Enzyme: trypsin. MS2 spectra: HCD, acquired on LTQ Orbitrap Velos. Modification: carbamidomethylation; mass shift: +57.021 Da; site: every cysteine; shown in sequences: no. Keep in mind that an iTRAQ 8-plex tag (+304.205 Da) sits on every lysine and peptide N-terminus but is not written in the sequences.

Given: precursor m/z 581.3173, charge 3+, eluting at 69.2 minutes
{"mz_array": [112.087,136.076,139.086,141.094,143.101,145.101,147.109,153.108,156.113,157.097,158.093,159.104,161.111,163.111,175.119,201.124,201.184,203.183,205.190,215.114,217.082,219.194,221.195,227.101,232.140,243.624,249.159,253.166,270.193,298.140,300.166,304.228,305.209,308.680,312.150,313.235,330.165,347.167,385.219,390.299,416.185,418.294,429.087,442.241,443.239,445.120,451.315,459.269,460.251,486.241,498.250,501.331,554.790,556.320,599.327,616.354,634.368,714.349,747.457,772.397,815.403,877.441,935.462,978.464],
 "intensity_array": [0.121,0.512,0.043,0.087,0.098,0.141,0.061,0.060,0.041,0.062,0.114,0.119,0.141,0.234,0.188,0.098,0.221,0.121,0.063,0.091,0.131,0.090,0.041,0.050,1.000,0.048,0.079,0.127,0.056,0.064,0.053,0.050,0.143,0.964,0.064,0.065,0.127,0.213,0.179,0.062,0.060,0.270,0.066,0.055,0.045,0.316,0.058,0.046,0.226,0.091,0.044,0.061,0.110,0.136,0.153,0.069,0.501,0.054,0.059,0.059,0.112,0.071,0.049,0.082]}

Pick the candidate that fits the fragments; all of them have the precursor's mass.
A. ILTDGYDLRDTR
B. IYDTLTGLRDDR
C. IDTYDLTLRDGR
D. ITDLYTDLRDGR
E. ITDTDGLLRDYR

Answer: D (ITDLYTDLRDGR).

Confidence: high
Fragment matches:
| m/z | ion |
|---|---|
| 112.087 | immonium R-NH3 |
| 136.076 | immonium Y |
| 158.093 | y1-NH3 |
| 175.119 | y1 |
| 215.114 | y2-NH3 |
| 217.082 | internal TD |
| 232.140 | y2 |
| 243.624 | y4-NH3 2+ |
| 270.193 | internal LR |
| 300.166 | y5-NH3 2+ |
| 305.209 | cleaved tag |
| 308.680 | y5 2+ |
| 312.150 | internal TDL-H2O |
| 330.165 | internal TDL |
| 347.167 | y3 |
| 385.219 | internal DLR |
| 390.299 | a1 |
| 418.294 | b1 |
| 442.241 | internal LRDG |
| 486.241 | y4-NH3 |
| 498.250 | y8 2+ |
| 501.331 | b2-H2O |
| 554.790 | y9 2+ |
| 599.327 | y5-NH3 |
| 616.354 | y5 |
| 634.368 | b3 |
| 714.349 | y6-NH3 |
| 747.457 | b4 |
| 815.403 | y7-NH3 |
| 978.464 | y8-NH3 |